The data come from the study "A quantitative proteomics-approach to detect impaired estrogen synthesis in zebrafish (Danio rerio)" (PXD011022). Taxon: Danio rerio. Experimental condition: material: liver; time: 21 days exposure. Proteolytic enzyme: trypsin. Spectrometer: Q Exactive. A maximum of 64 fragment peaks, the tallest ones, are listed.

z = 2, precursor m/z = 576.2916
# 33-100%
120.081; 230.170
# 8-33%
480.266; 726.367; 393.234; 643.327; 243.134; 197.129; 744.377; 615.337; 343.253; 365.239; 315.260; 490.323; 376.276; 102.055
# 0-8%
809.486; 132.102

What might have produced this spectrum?
1) [+229.1629]-YSYTFEL (firm)

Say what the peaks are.
102.06  imm(E)
120.08  imm(F)
132.10  y1
230.17  intact tag
243.13  y2-H2O
365.24  a1
393.23  b1
480.27  b2
615.34  a3
643.33  b3
726.37  b4-H2O
744.38  b4

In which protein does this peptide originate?
Carboxypeptidase A1 (cpa5, Q6PHV5), residues 375 to 381; it is shared, with other genes numbering 2.